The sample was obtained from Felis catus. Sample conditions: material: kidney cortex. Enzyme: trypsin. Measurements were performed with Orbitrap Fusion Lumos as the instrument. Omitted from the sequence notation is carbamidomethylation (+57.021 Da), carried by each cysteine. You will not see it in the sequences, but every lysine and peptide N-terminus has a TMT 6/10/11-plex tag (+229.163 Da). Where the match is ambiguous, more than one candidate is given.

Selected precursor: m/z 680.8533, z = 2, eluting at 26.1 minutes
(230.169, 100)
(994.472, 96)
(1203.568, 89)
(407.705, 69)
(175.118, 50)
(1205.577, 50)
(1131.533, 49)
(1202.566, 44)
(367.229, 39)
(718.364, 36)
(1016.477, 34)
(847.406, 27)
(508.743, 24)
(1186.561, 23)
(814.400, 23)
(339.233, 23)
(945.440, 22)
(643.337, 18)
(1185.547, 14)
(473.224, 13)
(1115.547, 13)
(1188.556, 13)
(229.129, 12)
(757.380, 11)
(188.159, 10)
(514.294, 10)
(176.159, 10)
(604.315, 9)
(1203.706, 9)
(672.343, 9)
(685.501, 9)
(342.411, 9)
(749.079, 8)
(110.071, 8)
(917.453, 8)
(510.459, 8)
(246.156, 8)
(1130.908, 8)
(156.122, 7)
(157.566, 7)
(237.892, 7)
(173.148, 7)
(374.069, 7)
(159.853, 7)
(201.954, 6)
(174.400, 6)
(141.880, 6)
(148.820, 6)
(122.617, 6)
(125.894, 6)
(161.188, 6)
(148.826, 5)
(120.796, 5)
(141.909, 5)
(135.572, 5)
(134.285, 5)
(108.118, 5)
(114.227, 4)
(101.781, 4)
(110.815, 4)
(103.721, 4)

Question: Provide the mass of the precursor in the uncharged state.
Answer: 1359.692 Da [(m/z − 1.00728) × 2].

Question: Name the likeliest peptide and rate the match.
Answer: HFENGMAVAR
Match confidence: 99%

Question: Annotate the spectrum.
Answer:
- whole tag, 230.17
- y9, 994.47
- b5++, 407.71
- y1, 175.12
- b1, 367.23
- y7, 718.36
- b7, 1016.48
- y8, 847.41
- b7++, 508.74
- b5, 814.40
- a1, 339.23
- b6, 945.44
- b3, 643.34
- b6++, 473.22
- b8, 1115.55
- y2-NH3, 229.13
- b4, 757.38
- b2, 514.29
- parent-NH3++, 672.34
- immonium H, 110.07
- y2, 246.16